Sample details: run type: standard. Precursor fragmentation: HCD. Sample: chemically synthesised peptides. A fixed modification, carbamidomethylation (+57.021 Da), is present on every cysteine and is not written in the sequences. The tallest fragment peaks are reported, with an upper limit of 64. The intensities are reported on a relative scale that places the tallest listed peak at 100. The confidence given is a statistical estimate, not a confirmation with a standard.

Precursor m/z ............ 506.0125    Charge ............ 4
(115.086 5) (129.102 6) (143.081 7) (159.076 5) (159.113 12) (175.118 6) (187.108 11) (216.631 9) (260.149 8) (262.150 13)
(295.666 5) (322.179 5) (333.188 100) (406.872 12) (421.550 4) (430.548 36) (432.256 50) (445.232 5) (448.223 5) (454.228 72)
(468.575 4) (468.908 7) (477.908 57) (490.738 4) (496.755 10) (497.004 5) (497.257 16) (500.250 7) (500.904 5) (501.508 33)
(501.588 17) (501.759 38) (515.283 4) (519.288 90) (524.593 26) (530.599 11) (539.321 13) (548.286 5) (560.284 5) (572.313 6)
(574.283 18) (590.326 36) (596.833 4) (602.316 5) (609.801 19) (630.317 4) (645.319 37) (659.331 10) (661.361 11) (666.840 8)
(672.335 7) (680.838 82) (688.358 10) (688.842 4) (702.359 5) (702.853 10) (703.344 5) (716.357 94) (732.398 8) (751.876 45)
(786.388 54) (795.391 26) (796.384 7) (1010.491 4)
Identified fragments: 333.19 y(3), 716.36 b(14)(2+), 519.29 y(5), 680.84 b(13)(2+), 454.23 b(13)(3+), 477.91 b(14)(3+), 786.39 b(16)-H2O(2+), 432.26 y(4), 751.88 b(15)(2+), 501.76 precursor-NH3(4+), 645.32 b(12)(2+), 590.33 y(6), 430.55 b(12)(3+), 501.51 precursor-H2O(4+), 795.39 b(16)(2+), 609.80 b(11)(2+), 574.28 b(10)(2+), 501.59 b(15)(3+), 262.15 y(2), 406.87 b(11)(3+), 159.11 SV-CO internal, 530.60 b(16)(3+), 661.36 y(7), 187.11 SV internal, 216.63 y(4)(2+), 260.15 y(5)(2+), 732.40 y(8), 143.08 AA internal, 175.12 y(1), 572.31 y(6)-H2O, 295.67 y(6)(2+), 703.34 y(14)(2+), 159.08 GT internal, 322.18 y(7)-H2O(2+), 115.09 AA-CO internal, 1010.49 b(9), 630.32 y(13)-NH3(2+)
Top candidate: RTSLGTEQHHAAAAASVASR
Posterior probability: 99%
Molecular formula: C82H137N31O29
Monoisotopic mass: 2020.0198 Da
Precursor neutral mass: 2020.021 Da